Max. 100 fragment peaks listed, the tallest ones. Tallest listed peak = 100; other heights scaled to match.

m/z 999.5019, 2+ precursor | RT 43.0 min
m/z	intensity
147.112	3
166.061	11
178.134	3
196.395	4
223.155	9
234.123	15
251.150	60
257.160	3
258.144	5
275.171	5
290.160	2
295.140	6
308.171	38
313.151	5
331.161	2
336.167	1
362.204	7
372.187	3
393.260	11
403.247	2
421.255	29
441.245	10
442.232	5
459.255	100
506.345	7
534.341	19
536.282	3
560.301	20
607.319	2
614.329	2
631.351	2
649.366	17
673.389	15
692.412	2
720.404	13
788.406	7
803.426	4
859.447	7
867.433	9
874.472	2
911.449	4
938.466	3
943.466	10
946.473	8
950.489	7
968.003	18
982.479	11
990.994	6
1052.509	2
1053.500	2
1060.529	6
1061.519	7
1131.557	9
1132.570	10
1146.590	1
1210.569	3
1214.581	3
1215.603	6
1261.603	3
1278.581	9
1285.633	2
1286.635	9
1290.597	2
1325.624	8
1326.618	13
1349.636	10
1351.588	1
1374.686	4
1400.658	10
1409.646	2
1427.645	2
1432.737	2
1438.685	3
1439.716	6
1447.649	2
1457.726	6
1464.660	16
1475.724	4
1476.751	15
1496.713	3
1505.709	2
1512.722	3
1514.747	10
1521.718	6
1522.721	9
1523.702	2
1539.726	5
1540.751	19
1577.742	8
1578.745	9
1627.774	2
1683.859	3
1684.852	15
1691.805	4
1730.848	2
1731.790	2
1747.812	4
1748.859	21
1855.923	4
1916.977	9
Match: LHGLLDAM[Oxidation]ANSADLTPSQK, 99%
Modified residues: oxidation on M8 | Formula: C84H140N24O30S | Cleavages seen: 17 of 18 | Observed mass: 1996.989 Da
Peak labels: 147.112: y1; 275.171: y2; 362.204: y3; 459.255: y4; 560.301: y5; 673.389: y6; 788.406: y7; 859.447: y8; 946.473: y9; 1060.529: y10; 1131.557: y11; 1278.581: y12; 1349.636: y13; 1464.660: y14; 1577.742: y15; 251.150: b2; 308.171: b3; 421.255: b4; 534.341: b5; 649.366: b6; 720.404: b7; 867.433: b8; 938.466: b9; 1052.509: b10; 1210.569: b12; 1325.624: b13; 1438.685: b14; 1539.726: b15; 257.160: y2-H2O; 258.144: y2-NH3; 441.245: y4-H2O; 442.232: y4-NH3; 1285.633: y13-CH4SO; 1400.658: y14-CH4SO; 1447.649: y14-NH3; 1683.859: y17-CH4SO; 1730.848: y17-NH3; 290.160: b3-H2O; 403.247: b4-H2O; 631.351: b6-H2O; 874.472: b9-CH4SO; 1146.590: b12-CH4SO; 1521.718: b15-H2O; 1522.721: b15-NH3; 223.155: a2; 393.260: a4; 506.345: a5; 990.994: prec-NH3++; 295.140: int. PSQ-H2O; 313.151: int. PSQ; 1132.570: y11 M+1; 1578.745: y15 M+1

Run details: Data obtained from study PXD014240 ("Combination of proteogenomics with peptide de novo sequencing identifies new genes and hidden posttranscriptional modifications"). The analysed material came from Sordaria macrospora. Sample conditions: strain: R19027 (wild type); genotype: wild type; genome: PRJNA391581; material: mycelium; time: 7 days; medium: BMM liquid medium; method: trypsin digestion, pH 8. Proteins were cut into peptides with trypsin.